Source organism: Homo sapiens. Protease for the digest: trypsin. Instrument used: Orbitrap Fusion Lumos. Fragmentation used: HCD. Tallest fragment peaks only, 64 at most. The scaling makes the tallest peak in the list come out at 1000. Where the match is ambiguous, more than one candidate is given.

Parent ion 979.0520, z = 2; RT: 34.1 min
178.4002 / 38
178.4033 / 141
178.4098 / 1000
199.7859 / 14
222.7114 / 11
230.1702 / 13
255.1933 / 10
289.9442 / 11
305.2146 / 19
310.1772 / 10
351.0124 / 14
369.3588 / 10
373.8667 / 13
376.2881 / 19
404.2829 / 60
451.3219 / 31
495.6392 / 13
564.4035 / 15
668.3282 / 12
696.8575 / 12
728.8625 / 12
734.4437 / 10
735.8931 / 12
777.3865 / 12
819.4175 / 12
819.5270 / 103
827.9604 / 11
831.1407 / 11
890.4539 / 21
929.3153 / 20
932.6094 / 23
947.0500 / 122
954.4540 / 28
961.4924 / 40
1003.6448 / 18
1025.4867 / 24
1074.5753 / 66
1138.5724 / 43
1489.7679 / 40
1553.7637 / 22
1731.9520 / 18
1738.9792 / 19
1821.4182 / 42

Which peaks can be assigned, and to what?
m/z 451.3219: y1
m/z 564.4035: y2
m/z 819.5270: y5
m/z 932.6094: y6
m/z 1003.6448: y7
m/z 668.3282: b3
m/z 954.4540: b6
m/z 1025.4867: b7
m/z 1138.5724: b8
m/z 819.4175: b5-CH4SO
m/z 890.4539: b6-CH4SO
m/z 961.4924: b7-CH4SO
m/z 1074.5753: b8-CH4SO
m/z 1489.7679: b12-NH3
m/z 947.0500: precursor-CH4SO^2
m/z 305.2146: cleaved tag

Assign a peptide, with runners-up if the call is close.
[+304.2071]-M[+15.9949]SESQAALPSALK[+304.2071]
P(correct): 0.99

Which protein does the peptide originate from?
AP-4 complex subunit epsilon-1 (AP4E1, Q9UPM8), residues 1058 to 1070.

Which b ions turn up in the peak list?
b3, b6, b7 and b8.